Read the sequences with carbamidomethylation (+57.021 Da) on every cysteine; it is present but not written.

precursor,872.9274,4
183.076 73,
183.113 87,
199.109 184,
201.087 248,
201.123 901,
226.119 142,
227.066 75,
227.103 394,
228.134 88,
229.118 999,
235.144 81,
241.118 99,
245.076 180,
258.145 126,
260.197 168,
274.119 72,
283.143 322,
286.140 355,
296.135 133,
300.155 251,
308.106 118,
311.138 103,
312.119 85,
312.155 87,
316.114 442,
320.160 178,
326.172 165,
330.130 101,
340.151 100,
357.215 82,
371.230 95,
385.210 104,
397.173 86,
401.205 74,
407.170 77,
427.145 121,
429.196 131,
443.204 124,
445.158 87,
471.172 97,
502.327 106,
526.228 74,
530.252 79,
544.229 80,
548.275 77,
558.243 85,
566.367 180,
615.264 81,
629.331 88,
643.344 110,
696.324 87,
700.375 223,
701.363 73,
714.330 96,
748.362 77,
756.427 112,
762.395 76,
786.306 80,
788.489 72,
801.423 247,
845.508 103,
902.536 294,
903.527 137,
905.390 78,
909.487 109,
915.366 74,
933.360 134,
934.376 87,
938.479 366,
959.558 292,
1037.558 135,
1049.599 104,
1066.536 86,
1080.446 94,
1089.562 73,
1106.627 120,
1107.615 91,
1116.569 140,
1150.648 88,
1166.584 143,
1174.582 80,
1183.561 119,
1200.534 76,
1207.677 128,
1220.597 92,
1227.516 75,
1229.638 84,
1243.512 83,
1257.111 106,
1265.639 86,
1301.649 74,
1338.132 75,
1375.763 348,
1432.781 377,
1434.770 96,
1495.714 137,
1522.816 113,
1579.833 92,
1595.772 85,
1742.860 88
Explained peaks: no assignments
Match: no peptide assigned

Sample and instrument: Proteins were proteolysed with trypsin. The measurements used Q Exactive as the mass spectrometer and HCD for fragmentation.